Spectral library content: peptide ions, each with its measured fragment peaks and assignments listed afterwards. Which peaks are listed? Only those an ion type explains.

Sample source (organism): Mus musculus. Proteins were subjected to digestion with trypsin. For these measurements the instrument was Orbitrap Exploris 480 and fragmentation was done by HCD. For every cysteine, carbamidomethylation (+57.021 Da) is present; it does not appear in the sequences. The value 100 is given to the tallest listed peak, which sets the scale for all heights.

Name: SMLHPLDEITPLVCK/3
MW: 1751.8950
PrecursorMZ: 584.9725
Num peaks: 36
110.071 28 imm(H)
129.102 21 y1-H2O+
147.113 11 y1+
183.149 15 int. PL-CO
185.164 5 int. LV-CO
187.145 8 int. IT-CO
191.086 10 a2+
197.129 5 int. IT-H2O
211.144 16 int. PL
213.159 5 int. LV
215.140 7 int. IT
219.080 9 b2+
223.156 5 int. LH-CO
251.151 6 int. LH
289.133 5 y2-H2O+
307.143 36 y2+
308.678 63 y5++
310.215 6 int. PLV
326.171 4 int. PLD
359.203 8 y6++
406.212 23 y3+
441.229 8 a4+
455.213 8 int. PLDE
462.217 6 b8++
469.222 26 b4+
519.298 17 y4+
568.294 5 int. PLDEI
569.289 8 b10++
616.348 100 y5+
679.362 5 b6+
717.396 34 y6+
794.385 12 b7+
895.437 6 a8+
923.428 85 b8+
1008.512 6 a9+
1036.509 26 b9+
Estimated probability: 0.99

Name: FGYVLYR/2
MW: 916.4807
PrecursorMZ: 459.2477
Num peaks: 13
120.081 79 imm(F)
136.076 100 imm(Y)
175.119 14 y1+
177.102 12 a2+
205.097 10 b2+
320.161 3 int. GYV
321.156 2 y2-NH3+
338.182 7 y2+
368.161 5 b3+
451.266 25 y3+
550.334 27 y4+
713.398 25 y5+
770.420 47 y6+
Estimated probability: 0.99